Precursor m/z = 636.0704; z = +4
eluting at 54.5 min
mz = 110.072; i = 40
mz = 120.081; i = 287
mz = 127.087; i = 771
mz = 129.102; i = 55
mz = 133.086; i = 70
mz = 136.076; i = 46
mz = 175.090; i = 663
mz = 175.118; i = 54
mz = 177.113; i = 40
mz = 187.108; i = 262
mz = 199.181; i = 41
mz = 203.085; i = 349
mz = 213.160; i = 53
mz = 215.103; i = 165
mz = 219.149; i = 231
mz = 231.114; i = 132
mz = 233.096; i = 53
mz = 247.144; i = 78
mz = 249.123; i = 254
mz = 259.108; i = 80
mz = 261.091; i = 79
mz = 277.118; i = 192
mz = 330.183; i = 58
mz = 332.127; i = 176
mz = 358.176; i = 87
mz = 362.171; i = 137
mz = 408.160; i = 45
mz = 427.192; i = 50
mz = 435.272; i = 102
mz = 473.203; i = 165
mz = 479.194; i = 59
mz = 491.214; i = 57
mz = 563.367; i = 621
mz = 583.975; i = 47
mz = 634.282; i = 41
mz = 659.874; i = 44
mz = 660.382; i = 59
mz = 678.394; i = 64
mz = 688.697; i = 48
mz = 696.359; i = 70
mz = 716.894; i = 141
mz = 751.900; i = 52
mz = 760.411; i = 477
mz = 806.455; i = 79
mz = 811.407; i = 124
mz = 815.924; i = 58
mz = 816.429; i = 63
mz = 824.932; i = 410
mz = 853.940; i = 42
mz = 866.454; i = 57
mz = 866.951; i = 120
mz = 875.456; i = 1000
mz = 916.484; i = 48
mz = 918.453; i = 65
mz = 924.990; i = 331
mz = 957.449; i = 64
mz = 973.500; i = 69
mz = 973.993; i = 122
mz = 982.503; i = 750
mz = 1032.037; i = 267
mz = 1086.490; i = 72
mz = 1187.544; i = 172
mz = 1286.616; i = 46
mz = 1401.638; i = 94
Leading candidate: AMEFVDVTESNARWVQDFRLK (confidence 0.99)
Calculated mass: 2540.2482 Da
Precursor error: +1.7 ppm
Explained intensity: 76%
Bonds covered: 13 of 20
From protein: Glutamine amidotransferase-like class 1 domain-containing protein 1 (GATD1, Q8NB37)
Position in protein: 50-70
Stretches of unproven order: A1-M2, A12-V15, F18-K21
Peaks accounted for:
563.367: y4
678.394: y5
806.455: y6
659.874: y10(2+)
716.894: y11(2+)
760.411: y12(2+)
824.932: y13(2+)
875.456: y14(2+)
583.975: y14(3+)
924.990: y15(2+)
982.503: y16(2+)
1032.037: y17(2+)
203.085: b2
332.127: b3
479.194: b4
129.102: y1-H2O
660.382: y5-H2O
751.900: y12-NH3(2+)
815.924: y13-H2O(2+)
866.454: y14-H2O(2+)
866.951: y14-NH3(2+)
916.484: y15-NH3(2+)
973.500: y16-H2O(2+)
973.993: y16-NH3(2+)
175.090: a2
187.108: int VD-CO
215.103: int VD
219.149: int FV-CO
233.096: int ME-CO
247.144: int FV
249.123: int EF-CO
259.108: int EF-H2O
261.091: int ME
277.118: int EF
362.171: int FVD
408.160: int MEF
491.214: int EFVD
120.081: imm(F)
816.429: y13-H2O(2+) iso1

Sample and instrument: Sampled organism(s): Homo sapiens. Cleavage enzyme: trypsin. The method of fragmentation was HCD.